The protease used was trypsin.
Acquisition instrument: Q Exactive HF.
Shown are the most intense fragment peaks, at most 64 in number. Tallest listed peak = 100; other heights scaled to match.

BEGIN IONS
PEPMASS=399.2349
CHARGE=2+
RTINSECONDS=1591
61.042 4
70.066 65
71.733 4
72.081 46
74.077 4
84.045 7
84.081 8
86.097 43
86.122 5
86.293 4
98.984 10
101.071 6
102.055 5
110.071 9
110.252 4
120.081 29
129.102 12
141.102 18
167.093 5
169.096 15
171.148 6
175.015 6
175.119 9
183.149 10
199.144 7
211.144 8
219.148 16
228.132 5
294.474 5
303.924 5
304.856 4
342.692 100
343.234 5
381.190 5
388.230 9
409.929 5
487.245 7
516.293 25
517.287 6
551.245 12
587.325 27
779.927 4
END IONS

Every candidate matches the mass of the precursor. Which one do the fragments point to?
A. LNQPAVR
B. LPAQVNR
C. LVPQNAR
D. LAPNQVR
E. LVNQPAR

B, i.e. LPAQVNR. Matching the b and y ions to the spectrum gives 3 for A, 6 for B, 2 for C, 3 for D and 2 for E.

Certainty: confident
Annotation:
70.066 → imm(P)
72.081 → imm(V)
84.045 → imm(Q-NH3)
86.097 → imm(L/I)
101.071 → imm(Q)
141.102 → PA-CO internal
169.096 → PA internal
175.119 → y1
183.149 → a2
211.144 → b2
228.132 → QV internal
342.692 → y6(2+)
388.230 → y3
516.293 → y4
587.325 → y5